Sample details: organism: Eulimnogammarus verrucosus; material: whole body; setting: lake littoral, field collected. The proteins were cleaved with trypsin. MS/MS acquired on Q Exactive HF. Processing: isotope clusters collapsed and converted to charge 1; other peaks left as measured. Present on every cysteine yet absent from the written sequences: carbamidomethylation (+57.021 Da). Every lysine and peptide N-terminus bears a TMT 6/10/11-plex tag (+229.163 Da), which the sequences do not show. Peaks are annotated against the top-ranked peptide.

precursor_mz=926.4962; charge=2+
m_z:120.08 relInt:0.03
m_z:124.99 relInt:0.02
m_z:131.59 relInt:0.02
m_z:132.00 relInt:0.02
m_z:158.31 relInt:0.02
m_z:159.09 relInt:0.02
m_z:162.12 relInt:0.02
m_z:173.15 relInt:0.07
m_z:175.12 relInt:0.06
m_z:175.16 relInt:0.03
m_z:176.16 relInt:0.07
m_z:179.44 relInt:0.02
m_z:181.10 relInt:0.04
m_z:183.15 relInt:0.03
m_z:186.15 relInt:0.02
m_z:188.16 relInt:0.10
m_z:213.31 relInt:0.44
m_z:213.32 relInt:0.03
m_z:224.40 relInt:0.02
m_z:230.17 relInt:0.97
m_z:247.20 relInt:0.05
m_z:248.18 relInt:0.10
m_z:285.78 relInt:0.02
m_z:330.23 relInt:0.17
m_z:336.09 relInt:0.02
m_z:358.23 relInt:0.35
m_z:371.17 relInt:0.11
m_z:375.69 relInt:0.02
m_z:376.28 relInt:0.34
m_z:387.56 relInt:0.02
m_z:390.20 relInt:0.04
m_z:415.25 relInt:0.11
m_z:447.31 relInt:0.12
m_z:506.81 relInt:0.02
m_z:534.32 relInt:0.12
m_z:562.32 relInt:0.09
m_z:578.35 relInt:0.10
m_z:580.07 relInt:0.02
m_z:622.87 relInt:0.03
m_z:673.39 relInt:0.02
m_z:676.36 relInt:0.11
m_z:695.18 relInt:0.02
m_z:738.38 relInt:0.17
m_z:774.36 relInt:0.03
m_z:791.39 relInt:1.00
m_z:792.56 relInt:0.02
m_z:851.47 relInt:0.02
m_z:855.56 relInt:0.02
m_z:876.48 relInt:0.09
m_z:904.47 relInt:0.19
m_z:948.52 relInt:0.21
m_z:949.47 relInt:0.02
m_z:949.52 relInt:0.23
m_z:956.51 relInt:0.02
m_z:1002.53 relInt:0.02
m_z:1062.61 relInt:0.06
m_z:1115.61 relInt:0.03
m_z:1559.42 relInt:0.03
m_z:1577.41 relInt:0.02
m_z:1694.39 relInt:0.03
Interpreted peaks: 376.28: y1 | 447.31: y2 | 578.35: y3 | 738.38: y4 | 851.47: y5 | 948.52: y6 | 358.23: b1 | 415.25: b2 | 562.32: b3 | 676.36: b4 | 791.39: b5 | 904.47: b6 | 774.36: b5-NH3 | 330.23: a1 | 534.32: a3 | 876.48: a6 | 371.17: PIC internal | 120.08: F immonium | 230.17: tag ion | 949.52: y6 M+1
Proposed peptide: QGFNDLPICMAK - 0.99
PTMs: only the fixed ones
Molecular formula: C76[13C]8H136N18[15N]2O22S2
Calculated mass: 1850.9789 Da
Error: -0.5 ppm
Precursor neutral mass: 1850.978 Da
Residues the ladder does not order: none